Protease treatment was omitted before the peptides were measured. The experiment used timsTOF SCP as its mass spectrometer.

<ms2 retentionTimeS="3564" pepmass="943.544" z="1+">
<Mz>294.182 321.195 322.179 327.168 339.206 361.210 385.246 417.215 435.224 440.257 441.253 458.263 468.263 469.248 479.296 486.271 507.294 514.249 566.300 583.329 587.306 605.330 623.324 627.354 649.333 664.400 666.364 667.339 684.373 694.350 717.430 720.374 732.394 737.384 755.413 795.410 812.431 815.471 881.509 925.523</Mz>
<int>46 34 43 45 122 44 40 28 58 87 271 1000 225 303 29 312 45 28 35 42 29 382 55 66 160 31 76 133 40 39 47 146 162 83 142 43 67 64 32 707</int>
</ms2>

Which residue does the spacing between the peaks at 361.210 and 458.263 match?
A difference of 97.053 is observed; it matches proline (P), residue mass 97.053.

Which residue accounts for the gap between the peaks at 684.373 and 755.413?
The gap is 71.040, which matches alanine (A), residue mass 71.037.

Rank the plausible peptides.
QPLFPTAGL, probability 99%

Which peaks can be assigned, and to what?
327.168 internal PTAG | 339.206 b3 | 361.210 y4 | 417.215 internal FPTA | 440.257 y5-H2O | 458.263 y5 | 468.263 b4-H2O | 469.248 b4-NH3 | 486.271 b4 | 566.300 b5-NH3 | 583.329 b5 | 605.330 y6 | 627.354 internal PLFPTA | 666.364 b6-H2O | 667.339 b6-NH3 | 684.373 b6 | 755.413 b7 | 795.410 b8-NH3 | 812.431 b8 | 815.471 y8 | 925.523 precursor-H2O

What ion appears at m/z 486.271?
Assignment for m/z 486.271: b4, i.e. the first 4 residues (QPLF), charge 1+.

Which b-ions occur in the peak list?
b3, b4, b5, b6, b7 and b8.

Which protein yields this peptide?
Signal-transducing adaptor protein 2 (STAP2, Q9UGK3), residues 376 to 384.

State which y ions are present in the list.
y4, y5, y6 and y8.